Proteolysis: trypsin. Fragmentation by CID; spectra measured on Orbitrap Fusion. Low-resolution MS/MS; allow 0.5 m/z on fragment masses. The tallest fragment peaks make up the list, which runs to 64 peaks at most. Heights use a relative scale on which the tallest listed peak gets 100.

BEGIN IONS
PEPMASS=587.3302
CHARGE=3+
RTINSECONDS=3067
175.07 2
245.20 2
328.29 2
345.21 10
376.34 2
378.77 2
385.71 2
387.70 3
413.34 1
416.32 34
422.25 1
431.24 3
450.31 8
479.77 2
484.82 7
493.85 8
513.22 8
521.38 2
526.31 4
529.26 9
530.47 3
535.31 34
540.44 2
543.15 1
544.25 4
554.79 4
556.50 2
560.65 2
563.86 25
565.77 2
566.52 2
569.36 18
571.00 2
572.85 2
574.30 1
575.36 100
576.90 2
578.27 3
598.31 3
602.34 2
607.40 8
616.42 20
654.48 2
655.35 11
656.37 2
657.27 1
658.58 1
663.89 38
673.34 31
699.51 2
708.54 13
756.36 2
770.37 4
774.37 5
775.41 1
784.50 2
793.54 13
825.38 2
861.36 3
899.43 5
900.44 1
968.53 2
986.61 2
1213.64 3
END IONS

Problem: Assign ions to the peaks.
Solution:
345.21 y2
378.77 y7-H2O 2+
387.70 y7 2+
416.32 y3
431.24 y8 2+
450.31 b7 2+
484.82 b8-H2O 2+
493.85 b8 2+
513.22 b3
529.26 y4
535.31 b9-H2O 2+
563.86 b10-H2O 2+
572.85 b10 2+
598.31 y5-H2O
607.40 b11-H2O 2+
616.42 b11 2+ or y5
655.35 b5
656.37 b5 isotope
663.89 b12-H2O 2+
673.34 y6
708.54 b13 2+
770.37 b6
774.37 y7
775.41 y7 isotope
784.50 b14-H2O 2+
793.54 b14 2+
861.36 y8
899.43 b7
900.44 b7 isotope
986.61 b8
1213.64 b11-H2O

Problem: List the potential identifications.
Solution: (tmt)-GILAADESTGSIAK(ac)R
Chance of being right: 0.99

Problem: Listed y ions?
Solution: y2, y3, y4, y6, y7 and y8.

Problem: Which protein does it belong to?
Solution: Fructose-bisphosphate aldolase A (ALDOA, P04075), residues 29 to 43.

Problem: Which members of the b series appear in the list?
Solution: b3, b5, b6, b7, b8, b10, b13 and b14.

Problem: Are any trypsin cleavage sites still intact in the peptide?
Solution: No missed sites.